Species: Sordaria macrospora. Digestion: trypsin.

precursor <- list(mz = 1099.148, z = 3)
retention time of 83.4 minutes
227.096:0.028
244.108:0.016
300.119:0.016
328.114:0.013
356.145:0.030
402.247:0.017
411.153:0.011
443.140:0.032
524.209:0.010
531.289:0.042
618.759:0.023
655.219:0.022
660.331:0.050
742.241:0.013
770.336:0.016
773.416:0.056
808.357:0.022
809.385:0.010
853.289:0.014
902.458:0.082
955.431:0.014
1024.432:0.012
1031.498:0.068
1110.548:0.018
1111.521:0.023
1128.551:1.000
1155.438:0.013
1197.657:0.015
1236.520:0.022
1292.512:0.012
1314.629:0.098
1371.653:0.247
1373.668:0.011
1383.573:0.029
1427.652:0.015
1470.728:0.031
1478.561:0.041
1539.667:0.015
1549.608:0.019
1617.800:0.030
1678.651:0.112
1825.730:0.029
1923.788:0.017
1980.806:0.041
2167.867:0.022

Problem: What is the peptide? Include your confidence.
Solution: [Gln->pyro-Glu]-QSEDPDSEGQVHGEAEFVGWPEELEEQVR, probability 99%

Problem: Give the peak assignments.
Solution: 1128.551: y9, 1371.653: y11, 1678.651: b16, 1314.629: y10, 902.458: y7, 1031.498: y8, 773.416: y6, 660.331: y5, 531.289: y4, 1478.561: b14, 443.140: b4, 1470.728: y12, 356.145: int(PEE), 1617.800: y13, 1825.730: b17, 1111.521: y9-NH3, 655.219: b6, 2167.867: b20, 1549.608: b15, 1110.548: y9-H2O, 402.247: y3, 300.119: a3, 244.108: int(GW), 853.289: b8-H2O, 328.114: b3, 742.241: b7, 1155.438: b11, 1292.512: b12